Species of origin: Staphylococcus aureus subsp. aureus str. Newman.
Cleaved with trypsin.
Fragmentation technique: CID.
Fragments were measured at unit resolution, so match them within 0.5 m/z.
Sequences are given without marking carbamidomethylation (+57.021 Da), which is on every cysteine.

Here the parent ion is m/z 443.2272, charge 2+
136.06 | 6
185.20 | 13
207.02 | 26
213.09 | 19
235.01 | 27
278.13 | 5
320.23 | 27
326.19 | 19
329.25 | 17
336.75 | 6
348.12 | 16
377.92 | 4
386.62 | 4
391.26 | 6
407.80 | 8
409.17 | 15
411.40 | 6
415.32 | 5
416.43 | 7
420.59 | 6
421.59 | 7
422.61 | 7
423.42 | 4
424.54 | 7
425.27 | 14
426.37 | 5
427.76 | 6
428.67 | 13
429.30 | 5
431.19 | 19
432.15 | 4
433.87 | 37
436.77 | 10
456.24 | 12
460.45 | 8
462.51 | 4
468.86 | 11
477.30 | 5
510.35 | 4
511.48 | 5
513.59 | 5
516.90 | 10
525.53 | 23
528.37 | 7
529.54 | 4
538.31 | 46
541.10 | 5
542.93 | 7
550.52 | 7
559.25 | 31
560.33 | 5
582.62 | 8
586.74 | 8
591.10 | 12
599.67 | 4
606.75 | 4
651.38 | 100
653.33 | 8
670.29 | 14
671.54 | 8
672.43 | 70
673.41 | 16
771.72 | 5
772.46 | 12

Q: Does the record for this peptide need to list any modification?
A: No reportable modification.

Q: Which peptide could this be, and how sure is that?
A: AYLESFR 90%

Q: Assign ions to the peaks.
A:
136.06 → imm(Y)
207.02 → a2
235.01 → b2
320.23 → a3
326.19 → y5++
348.12 → b3
391.26 → y3-H2O
409.17 → y3
433.87 → precursor-H2O++
477.30 → b4
538.31 → y4
651.38 → y5

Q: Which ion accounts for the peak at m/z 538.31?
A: Peak at m/z 538.31, assigned y4: the last 4 residues (ESFR), charge 1+.

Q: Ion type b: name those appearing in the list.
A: b2, b3 and b4.

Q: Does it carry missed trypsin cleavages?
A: The peptide contains none.

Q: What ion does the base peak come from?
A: The ion y5 accounts for m/z 651.38: the last 5 residues (LESFR), charge 1+.